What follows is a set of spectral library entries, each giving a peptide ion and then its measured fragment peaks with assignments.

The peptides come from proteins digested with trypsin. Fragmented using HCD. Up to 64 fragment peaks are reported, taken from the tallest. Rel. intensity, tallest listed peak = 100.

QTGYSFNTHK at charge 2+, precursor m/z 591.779
100.794 4
101.072 5 a1
110.071 16 Imm-H
113.788 3
129.103 9 y1-H2O
130.086 3 y1-NH3
136.076 25 Imm-Y
138.055 6
141.225 3
147.113 11 y1
175.119 11
185.092 5
193.097 5
195.076 3
223.156 5
244.166 7
251.150 4
284.171 9 y2
303.323 4
331.198 4
332.168 3
385.223 3 y3
403.754 3
405.174 4
431.654 3
457.208 5
465.593 3
488.689 3
500.265 5
527.292 100
541.600 3
573.771 4
574.276 6
582.769 8 prec-H2O^2
583.271 8 prec-NH3^2
646.331 7 y5
733.358 13 y6
866.430 6
931.420 5
953.441 9 y8
978.506 3
Reliability: secure, 99%